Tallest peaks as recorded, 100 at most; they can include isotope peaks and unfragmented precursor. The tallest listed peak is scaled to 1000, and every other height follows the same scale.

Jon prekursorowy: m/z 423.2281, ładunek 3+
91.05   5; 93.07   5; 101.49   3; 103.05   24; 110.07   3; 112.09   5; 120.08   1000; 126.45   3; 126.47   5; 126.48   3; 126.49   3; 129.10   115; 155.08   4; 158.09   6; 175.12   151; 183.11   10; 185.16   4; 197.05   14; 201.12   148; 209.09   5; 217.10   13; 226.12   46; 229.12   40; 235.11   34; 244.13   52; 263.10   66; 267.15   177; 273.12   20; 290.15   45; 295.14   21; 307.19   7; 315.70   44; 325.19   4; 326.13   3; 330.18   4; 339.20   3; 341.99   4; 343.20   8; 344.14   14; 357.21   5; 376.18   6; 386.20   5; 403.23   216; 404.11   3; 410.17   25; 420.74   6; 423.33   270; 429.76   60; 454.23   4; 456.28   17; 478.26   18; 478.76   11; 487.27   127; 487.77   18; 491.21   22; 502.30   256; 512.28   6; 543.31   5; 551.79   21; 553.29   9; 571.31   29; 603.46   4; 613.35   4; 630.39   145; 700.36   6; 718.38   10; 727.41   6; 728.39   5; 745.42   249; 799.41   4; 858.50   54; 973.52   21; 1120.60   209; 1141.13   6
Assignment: FFDLDKVIDR
Confidence: confident
Mods: none; Formula: C59H90N14O17; Theoretical neutral mass: 1266.6608 Da; Explained intensity: 84%; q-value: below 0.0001; Source protein: Rhodanese domain-containing protein (SMACR_07393, A0A8S8ZGU9); Protein's organism: Sordaria macrospora; Neutral mass: 1266.662 Da
Assignments:
| m/z | ion |
|---|---|
| 175.12 | y1 |
| 290.15 | y2 |
| 403.23 | y3 |
| 502.30 | y4 |
| 630.39 | y5 |
| 315.70 | y5(2+) |
| 745.42 | y6 |
| 858.50 | y7 |
| 429.76 | y7(2+) |
| 973.52 | y8 |
| 487.27 | y8(2+) |
| 1120.60 | y9 |
| 295.14 | b2 |
| 410.17 | b3 |
| 158.09 | y1-NH3 |
| 273.12 | y2-NH3 |
| 386.20 | y3-NH3 |
| 307.19 | y5-NH3(2+) |
| 727.41 | y6-H2O |
| 728.39 | y6-NH3 |
| 478.26 | y8-H2O(2+) |
| 478.76 | y8-NH3(2+) |
| 551.79 | y9-H2O(2+) |
| 267.15 | a2 |
| 201.12 | int. DL-CO |
| 229.12 | int. DL |
| 235.11 | int. FD-CO |
| 244.13 | int. DK |
| 263.10 | int. FD |
| 343.20 | int. DKV |
| 344.14 | int. DLD |
| 357.21 | int. LDK |
| 376.18 | int. FDL |
| 456.28 | int. LDKV |
| 491.21 | int. FDLD |
| 112.09 | R-NH3 immonium |
| 120.08 | F immonium |
| 487.77 | y8(2+)+i |

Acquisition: Taxonomy: Sordaria macrospora. Conditions of this sample: strain: R19027 (wild type); genotype: wild type; genome: PRJNA391581; material: mycelium; time: 7 days; medium: BMM liquid medium; method: trypsin digestion, pH 8. The digest was prepared with trypsin.